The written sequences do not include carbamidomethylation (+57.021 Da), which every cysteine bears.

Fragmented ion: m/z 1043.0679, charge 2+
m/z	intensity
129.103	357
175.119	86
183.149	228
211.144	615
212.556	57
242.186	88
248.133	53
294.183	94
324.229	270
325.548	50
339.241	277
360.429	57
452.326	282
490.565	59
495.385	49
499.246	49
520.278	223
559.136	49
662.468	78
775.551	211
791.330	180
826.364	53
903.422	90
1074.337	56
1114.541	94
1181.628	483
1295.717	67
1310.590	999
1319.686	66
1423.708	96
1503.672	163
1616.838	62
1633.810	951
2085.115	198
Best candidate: LPLKPIIPYSEAENPEFK
Confidence: fairly high, 90%
Chemical formula: C99H153N21O28 | Error: +0.9 ppm | Matched intensity: 69% | Cleavages seen: 7 of 17 | Protein's organism: Trichoplusia ni | Measured neutral mass: 2084.121 Da | Order not fixed by the main ion series: L1-P2, P5-I6, P8-N14, P15-E16, F17-K18
Assigned peaks: 129.103 y1-H2O, 183.149 a2, 211.144 b2, 242.186 internal LK, 294.183 y2, 324.229 b3, 339.241 internal PLK, 452.326 b4, 520.278 y4, 662.468 b6, 775.551 b7, 1310.590 y11, 1633.810 y14

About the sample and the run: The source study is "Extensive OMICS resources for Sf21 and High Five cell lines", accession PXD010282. Species listed for the study: Spodoptera frugiperda and Trichoplusia ni. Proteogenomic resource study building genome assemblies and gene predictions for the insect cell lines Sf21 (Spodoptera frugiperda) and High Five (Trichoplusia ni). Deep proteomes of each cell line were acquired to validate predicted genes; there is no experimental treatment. The sample: strain: High Five; material: cells; extract: tryptic peptides, high pH reversed-phase prefractionated; method: MaxQuant Andromeda peak list, HCD FTMS. Enzyme used for proteolysis: trypsin. Processing: isotope clusters collapsed and converted to charge 1; other peaks left as measured.